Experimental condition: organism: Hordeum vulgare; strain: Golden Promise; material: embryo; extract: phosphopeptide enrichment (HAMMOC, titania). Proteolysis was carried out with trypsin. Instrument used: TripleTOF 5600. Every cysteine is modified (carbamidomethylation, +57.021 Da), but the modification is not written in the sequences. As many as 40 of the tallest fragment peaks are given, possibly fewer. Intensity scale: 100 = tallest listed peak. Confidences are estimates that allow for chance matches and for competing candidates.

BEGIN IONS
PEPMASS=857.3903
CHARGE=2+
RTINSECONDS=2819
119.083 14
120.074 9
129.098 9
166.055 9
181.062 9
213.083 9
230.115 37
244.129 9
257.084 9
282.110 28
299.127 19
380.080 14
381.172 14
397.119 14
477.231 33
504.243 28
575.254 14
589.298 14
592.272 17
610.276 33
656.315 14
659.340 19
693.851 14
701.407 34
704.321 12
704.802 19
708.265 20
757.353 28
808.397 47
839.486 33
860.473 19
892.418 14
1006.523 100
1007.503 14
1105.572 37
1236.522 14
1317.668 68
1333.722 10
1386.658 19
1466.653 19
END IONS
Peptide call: TQS(ph)PDVFPATISQDK
Estimated confidence: 0.90
Not ruled out: none
Chemical formula: C71H113N18O29P | Observed mass: 1712.766 Da
What each peak is: 213.083 = b2-NH3 | 230.115 = b2 | 244.129 = y2-H2O | 380.080 = b3-NH3 | 397.119 = b3 | 477.231 = y4 | 610.276 = b6-H3PO4 | 659.340 = y12 2+ | 693.851 = y13-H3PO4 2+ | 708.265 = b6 | 757.353 = b7-H3PO4 | 808.397 = prec-H3PO4 2+ | 1006.523 = y9 | 1105.572 = y10 | 1317.668 = y12 | 1466.653 = y13-H2O